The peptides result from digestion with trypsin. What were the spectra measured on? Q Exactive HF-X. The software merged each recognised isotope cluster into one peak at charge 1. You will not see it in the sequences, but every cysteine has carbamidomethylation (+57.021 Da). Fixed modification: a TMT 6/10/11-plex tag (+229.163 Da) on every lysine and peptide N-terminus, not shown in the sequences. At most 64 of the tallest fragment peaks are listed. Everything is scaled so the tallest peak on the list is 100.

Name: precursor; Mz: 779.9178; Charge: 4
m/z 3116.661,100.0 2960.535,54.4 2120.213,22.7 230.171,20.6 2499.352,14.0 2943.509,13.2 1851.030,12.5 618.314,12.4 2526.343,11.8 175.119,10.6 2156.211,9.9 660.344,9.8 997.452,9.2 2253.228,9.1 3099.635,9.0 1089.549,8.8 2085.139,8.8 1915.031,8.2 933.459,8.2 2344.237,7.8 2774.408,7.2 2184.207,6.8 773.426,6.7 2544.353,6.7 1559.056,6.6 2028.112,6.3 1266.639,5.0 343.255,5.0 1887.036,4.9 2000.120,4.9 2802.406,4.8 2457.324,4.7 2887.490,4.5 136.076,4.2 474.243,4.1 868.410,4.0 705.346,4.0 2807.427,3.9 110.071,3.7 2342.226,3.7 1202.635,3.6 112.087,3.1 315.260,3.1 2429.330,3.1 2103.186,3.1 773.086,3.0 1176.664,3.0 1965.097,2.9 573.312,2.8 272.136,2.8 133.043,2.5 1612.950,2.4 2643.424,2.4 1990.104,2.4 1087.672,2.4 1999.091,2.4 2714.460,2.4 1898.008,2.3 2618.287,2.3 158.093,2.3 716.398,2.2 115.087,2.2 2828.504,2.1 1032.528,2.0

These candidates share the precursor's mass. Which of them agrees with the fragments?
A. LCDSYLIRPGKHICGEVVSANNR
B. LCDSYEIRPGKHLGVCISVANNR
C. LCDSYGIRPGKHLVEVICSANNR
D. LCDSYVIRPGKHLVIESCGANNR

B, which is LCDSYEIRPGKHLGVCISVANNR.

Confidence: near certain
Identified fragments: [(175.12, "y1"), (474.24, "y4"), (573.31, "y5"), (660.34, "y6"), (773.43, "y7"), (933.46, "y8"), (1032.53, "y9"), (1089.55, "y10"), (1202.64, "y11"), (1851.03, "y15"), (2120.21, "y17"), (2499.35, "y20"), (2774.41, "y22"), (343.26, "b1"), (618.31, "b3"), (705.35, "b4"), (868.41, "b5"), (997.45, "b6"), (1266.64, "b8"), (1915.03, "b12"), (2028.11, "b13"), (2085.14, "b14"), (2184.21, "b15"), (2344.24, "b16"), (2457.32, "b17"), (2544.35, "b18"), (2643.42, "b19"), (2714.46, "b20"), (2828.50, "b21"), (158.09, "y1-NH3"), (272.14, "y2-NH3"), (1990.10, "y16-NH3"), (2103.19, "y17-NH3"), (1898.01, "b12-NH3"), (2526.34, "b18-H2O"), (315.26, "a1"), (1887.04, "a12"), (2000.12, "a13"), (2156.21, "a15"), (2429.33, "a17"), (3116.66, "precursor"), (110.07, "Imm-H"), (112.09, "Imm-R-NH3"), (133.04, "Imm-C(cam)"), (136.08, "Imm-Y"), (230.17, "whole tag")]